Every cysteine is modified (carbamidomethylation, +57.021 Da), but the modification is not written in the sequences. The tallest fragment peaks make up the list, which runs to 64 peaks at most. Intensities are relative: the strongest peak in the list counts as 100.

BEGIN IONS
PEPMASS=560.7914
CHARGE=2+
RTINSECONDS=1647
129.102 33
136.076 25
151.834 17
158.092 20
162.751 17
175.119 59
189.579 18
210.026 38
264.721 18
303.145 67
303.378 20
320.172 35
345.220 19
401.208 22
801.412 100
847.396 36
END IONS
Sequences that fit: {"YRPETEAVR": "confident, 98%"}
Modifications: none
Theoretical neutral mass: 1119.5673 Da
Share of listed intensity explained: 70%
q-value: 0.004
Neutral mass: 1119.568 Da
Order taken from the database: Y1-R2, P3-E6
Annotation: 136.076 = imm(Y), 158.092 = y1-NH3, 175.119 = y1, 303.145 = b2-NH3, 320.172 = b2, 345.220 = y3, 401.208 = y7(2+), 801.412 = y7, 847.396 = b7

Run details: Proteolytic enzyme: trypsin. Which instrument and fragmentation? Q Exactive and HCD.